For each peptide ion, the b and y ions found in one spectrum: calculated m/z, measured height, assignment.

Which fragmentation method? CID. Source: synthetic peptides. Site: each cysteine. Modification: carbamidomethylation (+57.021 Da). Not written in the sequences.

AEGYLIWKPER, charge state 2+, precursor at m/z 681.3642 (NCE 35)
- (201.087,1) <b2>
- (258.108,6) <b3>
- (304.162,2) <y2>
- (358.198,2) <y5^2>
- (401.214,41) <y3>
- (414.740,4) <y6^2>
- (421.172,5) <b4>
- (471.282,11) <y7^2>
- (529.309,39) <y4>
- (534.256,16) <b5>
- (552.814,8) <y8^2>
- (581.324,69) <y9^2>
- (594.308,1) <b10^2>
- (645.846,7) <y10^2>
- (647.340,16) <b6>
- (715.389,100) <y5>
- (828.473,59) <y6>
- (833.419,12) <b7>
- (941.557,31) <y7>
- (961.514,3) <b8>
- (1104.620,2) <y8>
- (1161.641,7) <y9>
- (1187.609,5) <b10>

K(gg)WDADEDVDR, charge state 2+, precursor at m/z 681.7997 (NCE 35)
- (290.146,4) <y2>
- (389.214,12) <y3>
- (429.224,22) <b2>
- (430.183,4) <b6^2>
- (504.241,11) <y4>
- (544.251,14) <b3>
- (615.289,11) <b4>
- (633.284,21) <y5>
- (730.315,9) <b5>
- (748.311,21) <y6>
- (819.348,35) <y7>
- (859.358,4) <b6>
- (934.375,100) <y8>
- (974.385,8) <b7>
- (1073.453,4) <b8>
- (1120.454,12) <y9>
- (1188.480,6) <b9>

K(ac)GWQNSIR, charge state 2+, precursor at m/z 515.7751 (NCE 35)
- (175.119,65) <y1>
- (228.134,35) <b2>
- (245.143,4) <y4^2>
- (271.640,34) <b4^2>
- (288.203,42) <y2>
- (328.661,8) <b5^2>
- (372.177,3) <b6^2>
- (375.235,44) <y3>
- (402.212,17) <y6^2>
- (414.214,71) <b3>
- (428.719,12) <b7^2>
- (430.722,25) <y7^2>
- (489.278,100) <y4>
- (542.272,39) <b4>
- (617.337,96) <y5>
- (656.315,15) <b5>
- (743.347,14) <b6>
- (803.416,83) <y6>
- (856.431,18) <b7>
- (860.437,38) <y7>

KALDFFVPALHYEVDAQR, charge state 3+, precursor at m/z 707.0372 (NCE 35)
- (294.659,5) <y5^2>
- (303.178,1) <y2>
- (313.223,4) <b3>
- (374.215,35) <y3>
- (411.231,6) <b7^2>
- (428.250,17) <b4>
- (459.758,2) <b8^2>
- (489.242,10) <y4>
- (495.276,3) <b9^2>
- (509.241,45) <y8^2>
- (565.783,7) <y9^2>
- (575.319,9) <b5>
- (588.310,23) <y5>
- (601.302,2) <y10^2>
- (620.348,47) <b11^2>
- (649.828,100) <y11^2>
- (699.362,19) <y12^2>
- (717.353,41) <y6>
- (722.387,7) <b6>
- (766.401,20) <b13^2>
- (772.896,27) <y13^2>
- (815.935,9) <b14^2>
- (821.456,32) <b7>
- (846.431,81) <y14^2>
- (873.448,45) <b15^2>
- (880.416,88) <y7>
- (903.944,45) <y15^2>
- (908.967,4) <b16^2>
- (918.508,1) <b8>
- (960.486,50) <y16^2>
- (972.996,6) <b17^2>
- (989.545,12) <b9>
- (996.005,44) <y17^2>
- (1017.475,30) <y8>
- (1102.630,49) <b10>
- (1130.559,4) <y9>
- (1201.596,3) <y10>
- (1239.688,2) <b11>
- (1298.649,30) <y11>
- (1397.717,2) <y12>

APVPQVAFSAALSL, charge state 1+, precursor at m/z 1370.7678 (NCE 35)
- (493.277,2) <b5>
- (561.324,4) <y6>
- (592.345,12) <b6>
- (663.382,6) <b7>
- (779.430,1) <y8>
- (810.451,12) <b8>
- (878.498,1) <y9>
- (897.483,10) <b9>
- (968.520,26) <b10>
- (1039.557,44) <b11>
- (1103.609,49) <y11>
- (1152.641,100) <b12>
- (1202.678,2) <y12>
- (1239.673,33) <b13>
- (1299.731,1) <y13>

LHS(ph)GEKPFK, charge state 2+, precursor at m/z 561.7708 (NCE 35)
- (251.150,100) <b2>
- (260.168,2) <y4^2>
- (294.181,5) <y2>
- (302.610,9) <b5^2>
- (353.200,2) <y6^2>
- (366.657,33) <b6^2>
- (391.234,42) <y3>
- (415.184,7) <b7^2>
- (418.149,12) <b3>
- (436.699,4) <y7^2>
- (475.170,14) <b4>
- (488.718,12) <b8^2>
- (505.229,32) <y8^2>
- (519.329,41) <y4>
- (604.213,29) <b5>
- (648.372,3) <y5>
- (705.393,33) <y6>
- (732.308,27) <b6>
- (872.391,60) <y7>
- (976.429,19) <b8>

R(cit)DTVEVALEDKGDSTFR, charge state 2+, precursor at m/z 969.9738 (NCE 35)
- (510.267,22) <y4>
- (625.294,2) <y5>
- (669.338,2) <y12^2>
- (682.315,11) <y6>
- (733.860,2) <y13^2>
- (783.394,2) <y14^2>
- (810.410,25) <y7>
- (833.918,31) <y15^2>
- (882.918,3) <b16^2>
- (891.431,100) <y16^2>
- (925.437,16) <y8>
- (1014.510,2) <b9>
- (1054.480,15) <y9>
- (1129.537,3) <b10>
- (1167.564,15) <y10>
- (1238.601,24) <y11>
- (1337.670,12) <y12>
- (1429.681,9) <b13>
- (1466.712,8) <y13>

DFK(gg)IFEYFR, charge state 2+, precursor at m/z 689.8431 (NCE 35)
- (263.103,1) <b2>
- (322.187,16) <y2>
- (485.251,32) <y3>
- (505.241,59) <b3>
- (558.795,78) <y7^2>
- (602.787,3) <b8^2>
- (614.293,29) <y4>
- (618.325,50) <b4>
- (632.330,60) <y8^2>
- (761.362,100) <y5>
- (765.393,14) <b5>
- (874.446,83) <y6>
- (894.436,13) <b6>
- (1057.499,11) <b7>
- (1116.584,4) <y7>
- (1204.567,6) <b8>

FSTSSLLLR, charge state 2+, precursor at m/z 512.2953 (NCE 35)
- (175.119,9) <y1>
- (235.108,30) <b2>
- (288.203,23) <y2>
- (395.245,12) <y7^2>
- (401.287,28) <y3>
- (423.187,5) <b4>
- (601.403,33) <y5>
- (623.304,7) <b6>
- (688.435,37) <y6>
- (736.388,7) <b7>
- (789.483,100) <y7>
- (849.472,5) <b8>
- (876.515,14) <y8>

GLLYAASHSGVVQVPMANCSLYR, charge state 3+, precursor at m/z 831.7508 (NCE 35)
- (338.182,2) <y2>
- (451.266,2) <y3>
- (528.777,6) <b11^2>
- (538.298,3) <y4>
- (556.255,42) <y9^2>
- (578.311,12) <b12^2>
- (589.334,3) <b6>
- (605.789,7) <y10^2>
- (642.341,38) <b13^2>
- (669.818,3) <y11^2>
- (691.875,100) <b14^2>
- (698.329,3) <y5>
- (719.352,12) <y12^2>
- (740.401,4) <b15^2>
- (768.887,3) <y13^2>
- (797.397,1) <y14^2>
- (805.922,4) <b16^2>
- (812.372,7) <y6>
- (813.425,6) <b8>
- (841.440,2) <b17^2>
- (883.409,5) <y7>
- (898.462,2) <b18^2>
- (957.479,3) <b10>
- (978.477,1) <b19^2>
- (1014.450,3) <y8>
- (1021.993,2) <b20^2>
- (1023.996,1) <y19^2>
- (1056.547,18) <b11>
- (1078.535,5) <b21^2>
- (1111.502,75) <y9>
- (1155.616,8) <b12>
- (1160.067,4) <b22^2>
- (1210.571,6) <y10>
- (1283.674,4) <b13>
- (1338.629,1) <y11>
- (1382.743,12) <b14>

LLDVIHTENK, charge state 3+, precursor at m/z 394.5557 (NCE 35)
- (227.175,9) <b2>
- (261.156,2) <y2>
- (371.198,3) <y6^2>
- (420.732,3) <y7^2>
- (478.246,100) <y8^2>
- (491.246,1) <y4>
- (534.788,17) <y9^2>
- (628.305,1) <y5>

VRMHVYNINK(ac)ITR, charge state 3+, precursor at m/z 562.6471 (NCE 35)
- (175.119,5) <y1>
- (256.177,1) <b2>
- (262.642,6) <b4^2>
- (276.167,18) <y2>
- (280.182,2) <y4^2>
- (312.176,26) <b5^2>
- (337.203,7) <y5^2>
- (387.217,5) <b3>
- (389.251,21) <y3>
- (393.745,29) <y6^2>
- (450.729,100) <b7^2>
- (507.271,56) <b8^2>
- (524.276,65) <b4>
- (532.298,23) <y8^2>
- (559.356,12) <y4>
- (581.833,4) <y9^2>
- (623.345,42) <b5>
- (649.345,26) <b10^2>
- (650.362,6) <y10^2>
- (673.399,75) <y5>
- (705.887,5) <b11^2>
- (715.882,5) <y11^2>
- (756.411,10) <b12^2>
- (786.483,31) <y6>
- (793.933,3) <y12^2>
- (900.526,49) <y7>
- (1013.535,5) <b8>
- (1063.589,12) <y8>
- (1127.578,2) <b9>
- (1162.658,1) <y9>

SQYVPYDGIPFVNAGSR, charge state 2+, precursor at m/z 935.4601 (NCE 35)
- (379.161,12) <b3>
- (478.230,20) <b4>
- (504.252,6) <y5>
- (509.277,2) <y10^2>
- (575.282,3) <b5>
- (603.321,3) <y6>
- (648.323,3) <y12^2>
- (696.849,32) <y13^2>
- (738.346,1) <b6>
- (746.383,7) <y14^2>
- (827.915,11) <y15^2>
- (847.442,77) <y8>
- (853.373,6) <b7>
- (891.944,10) <y16^2>
- (910.394,4) <b8>
- (960.526,2) <y9>
- (1017.548,9) <y10>
- (1023.478,29) <b9>
- (1132.575,8) <y11>
- (1295.638,4) <y12>
- (1366.668,7) <b12>
- (1392.691,100) <y13>
- (1491.759,2) <y14>
- (1654.822,2) <y15>
- (1695.801,1) <b16>

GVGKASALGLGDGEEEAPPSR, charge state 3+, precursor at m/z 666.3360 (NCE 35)
- (228.632,5) <y4^2>
- (359.204,4) <y3>
- (413.251,2) <b5>
- (456.257,100) <y4>
- (457.714,21) <y8^2>
- (500.283,2) <b6>
- (513.783,2) <b12^2>
- (527.294,15) <y5>
- (542.293,1) <b13^2>
- (543.739,1) <y10^2>
- (571.320,2) <b7>
- (572.249,5) <y11^2>
- (606.815,4) <b14^2>
- (628.791,1) <y12^2>
- (656.336,9) <y6>
- (657.302,7) <y13^2>
- (684.404,5) <b8>
- (713.844,2) <y14^2>
- (735.857,17) <b16^2>
- (741.425,3) <b9>
- (749.363,1) <y15^2>
- (771.376,90) <b17^2>
- (785.379,9) <y7>
- (819.902,3) <b18^2>
- (854.509,6) <b10>
- (911.531,4) <b11>
- (920.955,2) <y19^2>
- (971.443,3) <y9>
- (1026.558,2) <b12>
- (1086.470,2) <y10>
- (1143.491,2) <y11>
- (1212.622,1) <b14>
- (1541.744,2) <b17>